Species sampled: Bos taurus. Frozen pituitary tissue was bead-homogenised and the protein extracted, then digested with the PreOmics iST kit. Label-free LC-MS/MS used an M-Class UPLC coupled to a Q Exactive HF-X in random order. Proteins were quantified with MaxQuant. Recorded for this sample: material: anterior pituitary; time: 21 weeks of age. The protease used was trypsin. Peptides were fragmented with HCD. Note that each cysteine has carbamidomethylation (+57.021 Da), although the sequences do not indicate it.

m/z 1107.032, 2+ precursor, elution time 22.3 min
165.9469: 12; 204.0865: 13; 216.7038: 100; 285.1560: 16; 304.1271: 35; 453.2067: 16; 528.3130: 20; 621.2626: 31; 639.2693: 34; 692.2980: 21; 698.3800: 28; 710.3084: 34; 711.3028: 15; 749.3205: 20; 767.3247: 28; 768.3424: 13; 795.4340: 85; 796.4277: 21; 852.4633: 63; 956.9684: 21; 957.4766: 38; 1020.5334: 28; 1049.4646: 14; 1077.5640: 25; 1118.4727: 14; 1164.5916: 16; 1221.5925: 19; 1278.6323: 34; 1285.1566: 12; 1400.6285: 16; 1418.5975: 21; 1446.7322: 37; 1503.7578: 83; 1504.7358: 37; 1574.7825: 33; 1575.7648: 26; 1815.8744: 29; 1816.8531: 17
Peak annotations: y5 528.31 | y7 +P(ox)G 698.38 | y8 +P 795.43 | y9 +G 852.46 | y11 +PA 1020.53 | y12 +G 1077.56 | y13 +S 1164.59 | y15 +GG 1278.63 | y17 +PA 1446.73 | y18 +G 1503.76 | y19 +A 1574.78 | y22 +P(ox)GA 1815.87 | y23^2 +P 956.97 | b8 639.27 | b9 +A 710.31 | b10 +G 767.32 | b14 1049.46 | b8-H2O 621.26 | b9-H2O 692.30 | b10-H2O 749.32 | b15-H2O 1118.47 | b19-H2O 1400.63 | internal QGV 285.16 | internal P(ox)GPQG 453.21 | y23^2 13C 957.48
Shortlist:
* GEGGPP(ox)GAAGPAGGSGPAGPP(ox)GPQGVK [favoured, 70%]
* another sequence or form [outside chance, 30%]